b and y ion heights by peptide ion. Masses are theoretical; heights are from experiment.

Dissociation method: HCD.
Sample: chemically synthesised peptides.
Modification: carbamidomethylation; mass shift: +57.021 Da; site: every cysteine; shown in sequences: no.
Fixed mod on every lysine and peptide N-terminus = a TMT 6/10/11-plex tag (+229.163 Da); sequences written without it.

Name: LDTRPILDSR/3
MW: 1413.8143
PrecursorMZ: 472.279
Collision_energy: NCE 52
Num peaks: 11
175.119 38 y1
262.151 100 y2
343.254 20 b1
358.219 2 b4++
377.178 4 y3
406.745 1 b5++
458.281 43 b2
490.262 5 y4
559.329 5 b3
603.346 4 y5
700.399 9 y6

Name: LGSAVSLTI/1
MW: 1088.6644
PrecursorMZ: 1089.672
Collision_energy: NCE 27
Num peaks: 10
233.150 1 y2
343.254 23 b1
400.276 8 b2
487.308 16 b3
558.345 49 b4
657.413 100 b5
744.445 65 b6
747.425 2 y8
857.529 85 b7
958.577 68 b8

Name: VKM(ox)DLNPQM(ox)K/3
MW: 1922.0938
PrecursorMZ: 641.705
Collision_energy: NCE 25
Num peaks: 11
374.715 80 y4++
431.736 10 y5++
474.783 80 b4++
523.311 10 y2
531.325 20 b5++
588.347 100 b6++
700.902 10 b8++
748.422 40 y4
862.465 10 y5
975.549 30 y6
1175.686 30 b6

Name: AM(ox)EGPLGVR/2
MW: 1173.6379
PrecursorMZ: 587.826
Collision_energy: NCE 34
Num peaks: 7
175.119 80 y1
301.207 40 b1
577.285 40 b3
598.367 100 y6
634.307 20 b4
901.465 20 b7
1000.534 20 b8

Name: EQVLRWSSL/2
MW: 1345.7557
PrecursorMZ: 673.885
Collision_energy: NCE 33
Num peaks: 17
132.102 12 y1
219.134 39 y2
306.166 9 y3
359.213 67 b1
428.266 100 b5++
487.271 40 b2
492.245 9 y4
521.306 13 b6++
564.822 42 b7++
586.340 75 b3
608.338 66 b8++
648.346 19 y5
699.424 50 b4
761.430 18 y6
855.525 5 b5
860.499 14 y7
988.557 44 y8

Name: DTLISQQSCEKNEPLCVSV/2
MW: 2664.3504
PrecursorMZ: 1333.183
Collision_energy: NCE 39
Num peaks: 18
345.197 47 b1
446.245 65 b2
464.217 3 y4
559.329 100 b3
672.413 60 b4
674.354 4 y6
759.445 21 b5
874.966 8 b11++
887.504 14 b6
931.988 23 b12++
996.509 37 b13++
1015.562 12 b7
1045.035 13 b14++
1101.578 14 b15++
1102.594 8 b8
1181.593 6 b16++
1274.698 6 y9
1391.667 7 b10

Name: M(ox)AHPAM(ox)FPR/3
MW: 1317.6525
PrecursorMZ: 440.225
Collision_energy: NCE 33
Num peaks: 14
175.119 9 y1
272.172 20 y2
293.154 38 b3++
341.681 8 b4++
367.686 100 y6++
377.206 40 b1
436.216 2 y7++
448.243 50 b2
450.717 10 b6++
471.734 4 y8++
566.276 36 y4
585.302 73 b3
637.313 49 y5
734.365 48 y6

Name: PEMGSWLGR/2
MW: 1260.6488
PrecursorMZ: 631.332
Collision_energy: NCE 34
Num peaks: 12
175.119 100 y1
232.140 12 y2
456.266 48 b2
531.304 10 y4
587.306 20 b3
644.328 16 b4
675.357 20 y6
731.360 63 b5
806.398 44 y7
917.439 56 b6
935.440 9 y8
1030.523 24 b7

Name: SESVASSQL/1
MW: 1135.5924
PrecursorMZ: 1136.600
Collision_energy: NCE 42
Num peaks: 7
317.202 29 b1
446.245 71 b2
533.277 100 b3
632.345 38 b4
703.382 23 b5
790.414 10 b6
877.446 2 b7

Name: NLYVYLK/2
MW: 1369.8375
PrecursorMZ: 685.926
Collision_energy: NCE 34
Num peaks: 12
344.213 100 b1
376.276 90 y1
457.297 96 b2
489.360 52 y2
620.361 96 b3
652.423 98 y3
719.429 76 b4
751.492 59 y4
882.492 35 b5
914.555 51 y5
995.576 19 b6
1027.639 21 y6

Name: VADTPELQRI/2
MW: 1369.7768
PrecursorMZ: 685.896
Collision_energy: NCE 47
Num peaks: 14
132.102 4 y1
288.203 8 y2
329.239 47 b1
400.276 22 b2
416.262 31 y3
515.303 100 b3
529.346 16 y4
616.350 50 b4
713.403 3 b5
755.441 8 y6
842.446 22 b6
856.489 16 y7
955.530 2 b7
1042.553 3 y9

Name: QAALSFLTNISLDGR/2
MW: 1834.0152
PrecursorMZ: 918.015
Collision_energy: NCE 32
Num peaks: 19
232.140 100 y2
358.229 40 b1
429.266 30 b2
500.303 40 b3
547.283 10 y5
613.387 30 b4
700.419 20 b5
847.488 20 b6
875.458 10 y8
960.572 20 b7
988.542 10 y9
1135.611 10 y10
1175.662 10 b9
1222.643 30 y11
1288.746 10 b10
1335.727 20 y12
1406.764 20 y13
1477.801 30 y14
1603.889 30 b13

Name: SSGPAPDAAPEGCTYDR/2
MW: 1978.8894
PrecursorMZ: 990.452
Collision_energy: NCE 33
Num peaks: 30
175.119 65 y1
290.146 4 y2
317.202 31 b1
404.234 30 b2
453.209 5 y3
461.256 39 b3
554.257 6 y4
558.308 11 b4
629.346 52 b5
676.283 1 y12++
714.288 3 y5
726.398 2 b6
771.309 45 y6
841.425 69 b7
900.352 3 y7
912.462 30 b8
983.500 40 b9
997.404 39 y8
1068.442 15 y9
1080.552 1 b10
1139.479 100 y10
1209.595 7 b11
1254.505 6 y11
1266.616 1 b12
1351.558 42 y12
1422.595 5 y13
1519.648 14 y14
1576.670 14 y15
1663.702 10 y16
1805.785 8 b16